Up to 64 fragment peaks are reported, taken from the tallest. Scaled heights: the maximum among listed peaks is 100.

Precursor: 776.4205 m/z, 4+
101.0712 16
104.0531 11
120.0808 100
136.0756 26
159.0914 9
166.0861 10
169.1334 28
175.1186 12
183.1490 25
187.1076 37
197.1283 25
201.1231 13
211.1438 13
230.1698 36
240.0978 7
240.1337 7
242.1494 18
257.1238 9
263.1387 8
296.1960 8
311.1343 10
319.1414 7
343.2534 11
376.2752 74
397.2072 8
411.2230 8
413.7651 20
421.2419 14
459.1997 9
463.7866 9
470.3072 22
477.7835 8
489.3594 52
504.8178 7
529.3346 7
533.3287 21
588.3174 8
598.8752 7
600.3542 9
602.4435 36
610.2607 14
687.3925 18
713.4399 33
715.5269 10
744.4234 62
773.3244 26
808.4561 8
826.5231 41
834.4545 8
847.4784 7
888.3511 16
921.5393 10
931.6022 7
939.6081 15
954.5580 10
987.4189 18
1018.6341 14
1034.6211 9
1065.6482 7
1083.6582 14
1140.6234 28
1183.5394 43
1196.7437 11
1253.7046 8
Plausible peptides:
1. [TMT6plex]-LWTGGPIADILQQALLPVVDYSTC[Carbamidomethyl]SR	99%
Modifications: a TMT 6/10/11-plex tag on the N-terminus and carbamidomethylation on C24; Calculated monoisotopic mass: 3101.6422 Da; Precursor error: +3.4 ppm; Intensity explained: 30%; Organism: Oreochromis niloticus; Measured neutral mass: 3101.653 Da
Labelled peaks:
101.0712 16 immonium Q
104.0531 11 ?
120.0808 100 ?
136.0756 26 immonium Y
159.0914 9 immonium W
166.0861 10 ?
169.1334 28 ?
175.1186 12 y1
183.1490 25 ?
187.1076 37 ?
197.1283 25 ?
201.1231 13 ?
211.1438 13 ?
230.1698 36 cleaved tag
240.0978 7 ?
240.1337 7 ?
242.1494 18 ?
257.1238 9 ?
263.1387 8 ?
296.1960 8 internal PVV
311.1343 10 ?
319.1414 7 ?
343.2534 11 b1
376.2752 74 ?
397.2072 8 internal PIAD
411.2230 8 internal PVVD
413.7651 20 ?
421.2419 14 ?
459.1997 9 ?
463.7866 9 ?
470.3072 22 ?
477.7835 8 ?
489.3594 52 ?
504.8178 7 ?
529.3346 7 b2
533.3287 21 ?
588.3174 8 ?
598.8752 7 ?
600.3542 9 ?
602.4435 36 ?
610.2607 14 y5
687.3925 18 ?
713.4399 33 ?
715.5269 10 ?
744.4234 62 b5
773.3244 26 y6
808.4561 8 ?
826.5231 41 ?
834.4545 8 ?
847.4784 7 ?
888.3511 16 y7
921.5393 10 ?
931.6022 7 ?
939.6081 15 ?
954.5580 10 b7
987.4189 18 y8
1018.6341 14 ?
1034.6211 9 ?
1065.6482 7 ?
1083.6582 14 ?
1140.6234 28 b9
1183.5394 43 y10
1196.7437 11 ?
1253.7046 8 b10

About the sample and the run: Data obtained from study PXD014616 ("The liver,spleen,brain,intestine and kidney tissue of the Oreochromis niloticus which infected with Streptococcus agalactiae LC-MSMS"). In terms of species, the sample is from Oreochromis niloticus niloticus. Experimental condition: fraction: 10. Enzyme used for proteolysis: trypsin. Instrument and fragmentation method: Q Exactive, HCD.